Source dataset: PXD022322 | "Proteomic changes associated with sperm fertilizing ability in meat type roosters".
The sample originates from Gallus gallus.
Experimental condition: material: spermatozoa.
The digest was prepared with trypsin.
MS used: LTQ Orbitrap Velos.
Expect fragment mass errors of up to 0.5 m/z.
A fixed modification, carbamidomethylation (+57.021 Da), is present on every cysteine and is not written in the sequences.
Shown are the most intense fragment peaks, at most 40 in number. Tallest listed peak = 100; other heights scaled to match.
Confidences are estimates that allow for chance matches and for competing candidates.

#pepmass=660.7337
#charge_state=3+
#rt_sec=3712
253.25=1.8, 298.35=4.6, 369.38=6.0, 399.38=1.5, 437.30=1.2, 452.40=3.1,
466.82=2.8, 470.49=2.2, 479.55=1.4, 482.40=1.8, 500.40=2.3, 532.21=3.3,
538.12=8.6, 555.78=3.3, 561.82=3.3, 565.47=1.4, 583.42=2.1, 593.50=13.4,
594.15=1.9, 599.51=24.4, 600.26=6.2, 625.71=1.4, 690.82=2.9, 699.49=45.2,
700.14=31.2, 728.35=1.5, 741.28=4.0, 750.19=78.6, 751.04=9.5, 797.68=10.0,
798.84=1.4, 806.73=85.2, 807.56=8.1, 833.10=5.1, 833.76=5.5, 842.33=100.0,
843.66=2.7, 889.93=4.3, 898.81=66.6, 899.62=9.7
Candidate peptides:
1. ALLALTPTLEKLQEVKGR - 90%
Mods: none; Molecular formula: C89H158N24O26; Monoisotopic mass: 1979.1779 Da; Backbone bonds with an ion: 5 of 17; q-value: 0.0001; Measured neutral mass: 1979.179 Da
Peaks accounted for: 298.35 (b(3)); 369.38 (b(4)); 466.82 (y(12)(3+)); 500.40 (y(13)(3+)); 538.12 (y(14)(3+)); 561.82 (y(15)(3+)); 583.42 (b(6)); 593.50 (y(16)-18(3+)); 599.51 (y(16)(3+)); 699.49 (y(12)(2+)); 750.19 (y(13)(2+)); 797.68 (y(14)-18(2+)); 806.73 (y(14)(2+)); 833.10 (y(15)-18(2+)); 842.33 (y(15)(2+)); 898.81 (y(16)(2+))